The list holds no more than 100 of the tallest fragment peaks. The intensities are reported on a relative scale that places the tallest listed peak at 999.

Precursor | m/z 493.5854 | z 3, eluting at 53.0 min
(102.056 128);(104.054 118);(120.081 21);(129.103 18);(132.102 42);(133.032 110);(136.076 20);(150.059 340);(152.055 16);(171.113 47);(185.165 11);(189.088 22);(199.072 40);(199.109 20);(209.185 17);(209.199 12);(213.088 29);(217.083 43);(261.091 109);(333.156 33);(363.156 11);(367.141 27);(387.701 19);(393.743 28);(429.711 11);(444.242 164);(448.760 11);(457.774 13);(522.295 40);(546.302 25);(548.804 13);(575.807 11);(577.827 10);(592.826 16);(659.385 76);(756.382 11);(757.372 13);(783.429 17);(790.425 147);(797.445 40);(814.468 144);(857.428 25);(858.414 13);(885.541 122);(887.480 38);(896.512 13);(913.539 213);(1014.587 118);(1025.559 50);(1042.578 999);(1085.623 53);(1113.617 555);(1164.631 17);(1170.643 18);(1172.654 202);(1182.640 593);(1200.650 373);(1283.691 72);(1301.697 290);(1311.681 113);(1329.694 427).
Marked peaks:
102.06: imm E
104.05: imm M
136.08: imm Y
150.06: y1
171.11: internal-AV
189.09: internal-SE-CO
199.07: internal-SE-H2O
217.08: internal-SE
261.09: y2-H2O
448.76: b8-NH3^2
548.80: b10-NH3^2
797.45: b7-NH3
814.47: b7
885.54: a8
896.51: b8-NH3
913.54: b8
1014.59: a9
1025.56: b9-NH3
1042.58: b9
1085.62: a10
1113.62: b10
1172.65: a11
1182.64: b11-H2O
1200.65: b11
1301.70: a12
1311.68: b12-H2O
1329.69: b12
Proposed peptide: RPRAVYAVEASEM
Probability: 0.99
Competing matches: none
Chemical formula: C63H103N19O20S
Calculated mass: 1477.7347 Da
Error: -0.3 ppm
Matched intensity: 82%
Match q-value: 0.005
From protein: Protein arginine N-methyltransferase 2 (PRMT2, P55345)
Location: 160-172
Measured neutral mass: 1477.734 Da
Order taken from the database: R1-A7

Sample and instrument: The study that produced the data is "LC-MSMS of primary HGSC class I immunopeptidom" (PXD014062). This one is from Homo sapiens. Recorded for this sample: material: ovarian tumor tissue; clinical group: high-grade serous ovarian carcinoma; extract: MHC class I immunoprecipitated peptides (W6/32). The peptides went into the measurement without being digested by a protease. Mass spectrometer: Q Exactive HF.